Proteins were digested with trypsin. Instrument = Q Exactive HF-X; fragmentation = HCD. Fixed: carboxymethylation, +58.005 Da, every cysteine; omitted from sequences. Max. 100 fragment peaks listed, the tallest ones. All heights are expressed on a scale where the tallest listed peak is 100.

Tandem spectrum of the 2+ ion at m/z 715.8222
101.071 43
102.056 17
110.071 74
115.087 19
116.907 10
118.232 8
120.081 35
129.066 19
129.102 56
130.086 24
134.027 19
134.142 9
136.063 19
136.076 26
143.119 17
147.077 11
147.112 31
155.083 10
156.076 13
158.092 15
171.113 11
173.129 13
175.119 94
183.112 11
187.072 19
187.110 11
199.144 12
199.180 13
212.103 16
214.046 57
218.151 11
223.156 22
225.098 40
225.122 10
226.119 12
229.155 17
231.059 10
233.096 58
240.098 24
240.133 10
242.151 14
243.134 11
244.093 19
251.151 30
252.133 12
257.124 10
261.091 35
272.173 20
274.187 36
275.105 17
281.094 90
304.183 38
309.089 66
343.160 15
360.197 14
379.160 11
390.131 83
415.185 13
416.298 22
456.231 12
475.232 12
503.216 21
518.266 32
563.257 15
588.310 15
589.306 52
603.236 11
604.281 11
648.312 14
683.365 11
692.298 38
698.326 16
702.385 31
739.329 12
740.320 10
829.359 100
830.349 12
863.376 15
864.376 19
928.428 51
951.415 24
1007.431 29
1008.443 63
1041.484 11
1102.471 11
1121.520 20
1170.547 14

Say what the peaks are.
175.12 is y1+ +R, 563.26 is y4+ +EMQ, 692.30 is y5+ +E, 829.36 is y6+ +H, 415.19 is y6++, 928.43 is y7+ +V, 1170.55 is y9+ +EL, 261.09 is b2+ +CV, 390.13 is b3+ +E, 503.22 is b4+ +L, 158.09 is y1-NH3+, 134.03 is a1+, 233.10 is a2+, 101.07 is imm(Q), 102.06 is imm(E), 110.07 is imm(H)

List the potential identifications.
CVELVHEEMQR (99%)

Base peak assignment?
Ion y6+ is the peak at m/z 829.359: the last 6 residues (HEEMQR), charge 1+.